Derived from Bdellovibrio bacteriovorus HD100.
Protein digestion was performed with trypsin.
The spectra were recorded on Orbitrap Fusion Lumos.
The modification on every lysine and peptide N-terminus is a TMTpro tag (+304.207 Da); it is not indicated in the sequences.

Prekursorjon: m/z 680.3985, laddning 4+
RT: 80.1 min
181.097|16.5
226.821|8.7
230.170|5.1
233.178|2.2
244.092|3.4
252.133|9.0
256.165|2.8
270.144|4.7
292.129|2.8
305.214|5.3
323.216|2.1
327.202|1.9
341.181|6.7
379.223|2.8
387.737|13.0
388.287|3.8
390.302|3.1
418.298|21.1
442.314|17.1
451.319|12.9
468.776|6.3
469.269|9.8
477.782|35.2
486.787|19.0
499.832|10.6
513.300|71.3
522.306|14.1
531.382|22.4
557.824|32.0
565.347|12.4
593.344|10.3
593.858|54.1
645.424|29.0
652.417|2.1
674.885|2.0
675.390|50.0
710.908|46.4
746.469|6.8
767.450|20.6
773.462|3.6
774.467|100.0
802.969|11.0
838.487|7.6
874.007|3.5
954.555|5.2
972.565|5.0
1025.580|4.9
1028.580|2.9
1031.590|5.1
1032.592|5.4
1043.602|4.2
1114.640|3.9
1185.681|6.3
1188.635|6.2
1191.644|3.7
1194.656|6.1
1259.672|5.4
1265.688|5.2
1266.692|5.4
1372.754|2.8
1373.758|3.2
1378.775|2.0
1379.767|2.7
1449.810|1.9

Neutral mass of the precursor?
First m/z − 1.00728, then × 4: 2717.565 Da.

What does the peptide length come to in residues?
Peptide length = 17 residues.

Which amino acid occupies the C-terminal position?
Lysine, i.e. K.

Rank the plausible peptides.
IINEPTAAALAYGMDKK, confident

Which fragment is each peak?
  244.092 NE internal
  252.133 PTA-18 internal
  256.165 AAL internal
  270.144 PTA internal
  292.129 AYG internal
  305.214 intact tag
  327.202 AAAL internal
  341.181 PTAA internal
  390.302 a1
  418.298 b1
  442.314 y2^2
  451.319 y1
  499.832 y3^2
  531.382 b2
  565.347 y4^2
  593.858 y5^2
  645.424 b3
  675.390 y6^2
  710.908 y7^2
  746.469 a4
  767.450 y8^2
  774.467 b4
  802.969 y9^2
  838.487 y10^2
  874.007 y11^2
  954.555 b6-18
  972.565 b6
  1028.580 y14-18^2
  1043.602 b7
  1114.640 b8
  1185.681 b9

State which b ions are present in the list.
b1, b2, b3, b4, b6, b7, b8 and b9.